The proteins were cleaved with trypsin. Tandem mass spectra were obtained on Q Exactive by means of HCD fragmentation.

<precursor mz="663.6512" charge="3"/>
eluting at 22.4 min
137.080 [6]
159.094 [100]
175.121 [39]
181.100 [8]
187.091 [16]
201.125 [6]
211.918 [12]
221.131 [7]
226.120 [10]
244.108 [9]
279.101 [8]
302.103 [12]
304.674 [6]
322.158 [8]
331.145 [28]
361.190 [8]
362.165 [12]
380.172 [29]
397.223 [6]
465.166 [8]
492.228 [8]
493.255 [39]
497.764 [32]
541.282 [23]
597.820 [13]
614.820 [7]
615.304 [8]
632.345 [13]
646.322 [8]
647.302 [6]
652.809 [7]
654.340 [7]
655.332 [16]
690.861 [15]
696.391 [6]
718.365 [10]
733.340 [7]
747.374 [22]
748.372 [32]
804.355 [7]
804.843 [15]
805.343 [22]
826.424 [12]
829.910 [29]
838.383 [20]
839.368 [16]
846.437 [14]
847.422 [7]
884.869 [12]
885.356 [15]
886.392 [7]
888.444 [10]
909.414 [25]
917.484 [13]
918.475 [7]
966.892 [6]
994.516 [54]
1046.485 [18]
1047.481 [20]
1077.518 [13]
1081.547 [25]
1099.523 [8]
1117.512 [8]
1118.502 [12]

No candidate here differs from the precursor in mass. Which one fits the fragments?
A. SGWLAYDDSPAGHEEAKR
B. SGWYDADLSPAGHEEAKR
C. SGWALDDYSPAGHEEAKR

Option B. Matches (b and y ions) = 8 for A, 11 for B and 8 for C.

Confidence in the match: almost certain
Matched peaks: 159.09: immonium W, 175.12: y1, 226.12: int. PAG, 302.10: int. DAD, 331.15: b3, 465.17: int. YDAD, 492.23: int. PAGHE, 497.76: y9^2, 541.28: y10^2, 597.82: y11^2, 615.30: y5-NH3, 632.35: y5, 646.32: y12-H2O^2, 655.33: y12^2, 690.86: y13^2, 748.37: y14^2, 826.42: y7, 829.91: y15^2, 994.52: y9, 1081.55: y10